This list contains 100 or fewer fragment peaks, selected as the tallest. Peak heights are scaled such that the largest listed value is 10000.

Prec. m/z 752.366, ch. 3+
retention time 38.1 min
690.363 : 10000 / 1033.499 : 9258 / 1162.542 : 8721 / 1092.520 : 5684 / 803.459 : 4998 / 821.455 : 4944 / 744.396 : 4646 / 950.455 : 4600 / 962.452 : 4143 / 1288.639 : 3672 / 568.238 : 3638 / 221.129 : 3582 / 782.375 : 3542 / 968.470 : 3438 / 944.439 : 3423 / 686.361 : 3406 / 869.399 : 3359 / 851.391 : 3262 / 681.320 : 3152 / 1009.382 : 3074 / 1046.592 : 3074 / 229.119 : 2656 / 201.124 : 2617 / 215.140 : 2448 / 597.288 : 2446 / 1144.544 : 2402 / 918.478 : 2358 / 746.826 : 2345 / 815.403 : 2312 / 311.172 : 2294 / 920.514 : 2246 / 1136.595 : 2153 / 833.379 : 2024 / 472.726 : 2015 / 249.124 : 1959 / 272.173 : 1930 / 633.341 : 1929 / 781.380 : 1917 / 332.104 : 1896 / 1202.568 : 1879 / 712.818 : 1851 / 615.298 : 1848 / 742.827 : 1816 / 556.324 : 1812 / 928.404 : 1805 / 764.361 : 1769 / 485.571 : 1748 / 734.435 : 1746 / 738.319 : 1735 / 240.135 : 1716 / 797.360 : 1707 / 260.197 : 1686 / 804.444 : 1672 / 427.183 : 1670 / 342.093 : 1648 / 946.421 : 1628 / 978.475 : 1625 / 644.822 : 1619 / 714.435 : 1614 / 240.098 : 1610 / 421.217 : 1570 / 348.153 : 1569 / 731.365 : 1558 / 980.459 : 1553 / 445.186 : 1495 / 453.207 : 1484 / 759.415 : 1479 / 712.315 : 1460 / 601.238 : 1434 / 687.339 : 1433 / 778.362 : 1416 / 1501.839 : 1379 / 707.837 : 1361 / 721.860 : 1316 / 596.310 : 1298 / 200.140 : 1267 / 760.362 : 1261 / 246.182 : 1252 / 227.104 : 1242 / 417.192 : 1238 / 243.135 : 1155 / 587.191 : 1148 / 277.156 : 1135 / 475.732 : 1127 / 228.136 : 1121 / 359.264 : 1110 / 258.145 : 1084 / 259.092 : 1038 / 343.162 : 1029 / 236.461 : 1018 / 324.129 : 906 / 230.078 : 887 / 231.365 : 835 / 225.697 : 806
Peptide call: EKEEVYTTIEDDIGC(cam)NIVK
Assignment confidence: 99%
Mods: carbamidomethylation on C15
Molecular formula: C96H155N23O37S
Source protein: Juvenile hormone-binding protein-like (LOC113509632, A0A6J1W7P3)
Residues: 190-208
Organism: Galleria mellonella
Neutral mass: 2254.076 Da
Order taken from the database: E1-K2, E3-V5, D12-I13, C15-N16, V18-K19
Explained peaks:
ion	m/z
y2+	246.182
y3+	359.264
y5+	633.341
y6+	690.363
y8+	918.478
y9+	1033.499
y10+	1162.542
b2+	258.145
b5+	615.298
b6+	778.362
b8+	980.459
y10-H2O+	1144.544
b2-H2O+	240.135
b5-H2O+	597.288
b6-H2O+	760.362
b8-H2O+	962.452
int. GC(cam)N	332.104
int. IGC(cam)N	445.186

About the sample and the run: Biological source: Galleria mellonella. Experimental condition: material: saliva; time: larva; medium: beeswax. Proteolysis was carried out with trypsin. Note that the instrument was Q Exactive HF.